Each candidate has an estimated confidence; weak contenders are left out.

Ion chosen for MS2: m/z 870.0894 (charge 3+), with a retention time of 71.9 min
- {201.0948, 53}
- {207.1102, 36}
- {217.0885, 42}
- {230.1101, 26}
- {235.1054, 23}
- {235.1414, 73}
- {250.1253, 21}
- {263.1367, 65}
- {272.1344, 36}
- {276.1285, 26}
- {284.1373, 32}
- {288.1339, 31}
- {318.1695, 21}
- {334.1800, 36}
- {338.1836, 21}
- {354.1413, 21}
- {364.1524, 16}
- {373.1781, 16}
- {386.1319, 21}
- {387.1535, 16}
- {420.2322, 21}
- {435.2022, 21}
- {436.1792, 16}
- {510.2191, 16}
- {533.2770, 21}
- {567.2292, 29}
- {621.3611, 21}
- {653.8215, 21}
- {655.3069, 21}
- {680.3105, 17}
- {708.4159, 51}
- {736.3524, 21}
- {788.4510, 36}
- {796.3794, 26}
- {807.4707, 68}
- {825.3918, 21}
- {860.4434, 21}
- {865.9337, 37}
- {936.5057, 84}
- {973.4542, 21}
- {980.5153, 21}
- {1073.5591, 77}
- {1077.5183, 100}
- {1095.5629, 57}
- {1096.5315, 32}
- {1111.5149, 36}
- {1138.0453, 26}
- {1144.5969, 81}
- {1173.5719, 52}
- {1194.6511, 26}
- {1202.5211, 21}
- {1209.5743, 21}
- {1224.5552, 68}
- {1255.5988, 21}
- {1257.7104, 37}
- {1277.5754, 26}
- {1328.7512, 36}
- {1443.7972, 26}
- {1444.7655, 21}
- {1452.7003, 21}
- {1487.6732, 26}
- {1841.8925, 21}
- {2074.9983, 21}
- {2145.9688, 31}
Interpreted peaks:
- 338.1836: y2
- 621.3611: y5
- 708.4159: y6
- 807.4707: y7
- 936.5057: y8
- 1073.5591: y9
- 1144.5969: y10
- 1257.7104: y11
- 1328.7512: y12
- 865.9337: y16++
- 2074.9983: y19
- 1138.0453: y21++
- 1173.5719: y22++
- 263.1367: b2
- 334.1800: b3
- 420.2322: y3-NH3
- 1841.8925: y17-NH3
- 1077.5183: b21-H2O++
- 235.1414: a2
- 207.1102: int(YA-CO)
- 235.1054: int(YA)
- 364.1524: int(YAE)
- 387.1535: int(AEAD)
Top candidate: VYAEADTQESADALAHEVSLAVYR
P(correct): 99%
Chemical formula: C113H174N30O41
Error: +0.4 ppm
Share of listed intensity explained: 48%
Bond coverage: 13 of 23
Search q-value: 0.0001

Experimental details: The sample originates from Oncorhynchus mykiss. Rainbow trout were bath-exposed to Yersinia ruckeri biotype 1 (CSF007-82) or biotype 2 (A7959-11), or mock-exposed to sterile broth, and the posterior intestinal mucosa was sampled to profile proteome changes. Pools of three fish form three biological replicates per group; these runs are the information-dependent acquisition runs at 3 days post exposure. Sample conditions: material: posterior intestinal mucosa; treatment: Yersinia ruckeri biotype 1 (CSF007-82) bath exposure; time: 3 days post exposure; extract: FASP tryptic digest. The proteins were cleaved with trypsin. The instrument was TripleTOF 5600.